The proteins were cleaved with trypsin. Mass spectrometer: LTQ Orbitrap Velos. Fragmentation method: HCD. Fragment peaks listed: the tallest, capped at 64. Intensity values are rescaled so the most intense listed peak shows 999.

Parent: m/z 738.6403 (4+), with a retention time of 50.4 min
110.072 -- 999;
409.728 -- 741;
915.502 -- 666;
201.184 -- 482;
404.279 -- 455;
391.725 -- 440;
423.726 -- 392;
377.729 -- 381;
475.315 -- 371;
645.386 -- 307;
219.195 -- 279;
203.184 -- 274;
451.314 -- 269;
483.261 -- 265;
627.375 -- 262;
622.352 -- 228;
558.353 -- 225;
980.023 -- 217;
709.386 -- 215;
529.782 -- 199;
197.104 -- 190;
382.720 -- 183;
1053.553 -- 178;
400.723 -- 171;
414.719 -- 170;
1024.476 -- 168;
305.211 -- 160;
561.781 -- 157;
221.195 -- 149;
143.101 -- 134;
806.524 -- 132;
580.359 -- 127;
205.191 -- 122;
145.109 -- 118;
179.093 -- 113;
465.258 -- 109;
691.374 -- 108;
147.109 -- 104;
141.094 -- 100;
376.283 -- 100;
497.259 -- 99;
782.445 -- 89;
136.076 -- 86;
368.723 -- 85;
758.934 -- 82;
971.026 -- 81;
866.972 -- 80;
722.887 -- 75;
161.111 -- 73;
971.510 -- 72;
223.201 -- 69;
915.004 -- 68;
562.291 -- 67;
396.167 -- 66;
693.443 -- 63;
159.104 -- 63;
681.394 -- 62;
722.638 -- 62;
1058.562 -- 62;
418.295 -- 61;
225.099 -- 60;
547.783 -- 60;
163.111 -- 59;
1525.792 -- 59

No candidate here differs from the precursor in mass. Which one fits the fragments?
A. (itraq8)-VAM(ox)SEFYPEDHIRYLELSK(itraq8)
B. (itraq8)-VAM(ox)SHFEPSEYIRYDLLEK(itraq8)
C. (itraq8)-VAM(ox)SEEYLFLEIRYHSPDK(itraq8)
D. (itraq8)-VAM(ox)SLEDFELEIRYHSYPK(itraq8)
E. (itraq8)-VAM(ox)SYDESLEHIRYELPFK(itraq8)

B fits best.

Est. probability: 99%
Peak assignments:
imm. H: 110.07
imm. Y: 136.08
internal-SH-CO: 197.10
internal-SH: 225.10
whole tag: 305.21
a1+: 376.28
b1+: 404.28
b5-H2O++: 414.72
b5++: 423.73
y1+: 451.31
b2+: 475.32
b6++: 497.26
b3-CH4SO+: 558.35
b7++: 561.78
internal-EYIR: 562.29
y2+: 580.36
b3+: 622.35
b4-CH4SO+: 645.39
a4+: 681.39
b4-H2O+: 691.37
y3+: 693.44
b4+: 709.39
p-CH4SO++++: 722.64
p-CH4SO++++ 13C: 722.89
y9++: 758.93
b5-CH4SO+: 782.45
y4+: 806.52
y11++: 866.97
y12++: 915.50
y13-H2O++: 971.03
y13-NH3++: 971.51
y13++: 980.02
y14++: 1053.55
b7-CH4SO+: 1058.56